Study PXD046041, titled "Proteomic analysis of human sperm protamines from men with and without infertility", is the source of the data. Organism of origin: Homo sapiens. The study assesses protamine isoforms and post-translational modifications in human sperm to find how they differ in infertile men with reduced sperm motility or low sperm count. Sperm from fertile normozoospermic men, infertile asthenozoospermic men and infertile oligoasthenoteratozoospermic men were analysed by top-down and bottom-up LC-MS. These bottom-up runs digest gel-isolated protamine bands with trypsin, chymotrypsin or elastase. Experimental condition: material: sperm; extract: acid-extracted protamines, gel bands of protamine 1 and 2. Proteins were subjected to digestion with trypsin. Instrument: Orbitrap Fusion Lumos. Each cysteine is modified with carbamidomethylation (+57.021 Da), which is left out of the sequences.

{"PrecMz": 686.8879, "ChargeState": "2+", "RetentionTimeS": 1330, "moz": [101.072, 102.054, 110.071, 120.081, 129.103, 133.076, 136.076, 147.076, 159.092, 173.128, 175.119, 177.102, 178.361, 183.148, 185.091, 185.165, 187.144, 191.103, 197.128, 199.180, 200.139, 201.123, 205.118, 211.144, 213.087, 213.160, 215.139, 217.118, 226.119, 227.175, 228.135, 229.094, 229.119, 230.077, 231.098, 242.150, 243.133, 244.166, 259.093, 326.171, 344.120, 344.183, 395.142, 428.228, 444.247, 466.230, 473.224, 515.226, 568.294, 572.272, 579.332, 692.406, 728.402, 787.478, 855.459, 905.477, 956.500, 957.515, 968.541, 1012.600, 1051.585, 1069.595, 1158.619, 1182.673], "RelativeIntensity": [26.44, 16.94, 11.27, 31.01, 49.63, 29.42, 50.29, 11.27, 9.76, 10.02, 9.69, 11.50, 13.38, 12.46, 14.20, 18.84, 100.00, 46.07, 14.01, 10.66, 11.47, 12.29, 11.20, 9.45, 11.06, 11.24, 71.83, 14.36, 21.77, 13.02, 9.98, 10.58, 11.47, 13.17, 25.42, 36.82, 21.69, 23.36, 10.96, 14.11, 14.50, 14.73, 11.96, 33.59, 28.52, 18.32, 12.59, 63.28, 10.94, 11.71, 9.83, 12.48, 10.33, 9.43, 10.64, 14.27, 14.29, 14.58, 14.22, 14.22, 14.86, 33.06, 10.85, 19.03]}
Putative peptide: TIEELQNKILTA (confidence 99%)
Theoretical neutral mass: 1371.7609 Da
Matched intensity: 33%
Bond coverage: 7 of 11
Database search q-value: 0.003
Protein's organism: Homo sapiens
Neutral mass: 1371.761 Da
Peptide ends: one end was not made by the enzyme
Peak annotations:
| m/z | ion |
|---|---|
| 191.103 | y2 |
| 787.478 | y7 |
| 215.139 | b2 |
| 344.183 | b3 |
| 473.224 | b4 |
| 956.500 | b8 |
| 1069.595 | b9 |
| 1182.673 | b10 |
| 197.128 | b2-H2O |
| 326.171 | b3-H2O |
| 568.294 | b5-H2O |
| 1051.585 | b9-H2O |
| 187.144 | a2 |
| 101.072 | immonium Q |
| 102.054 | immonium E |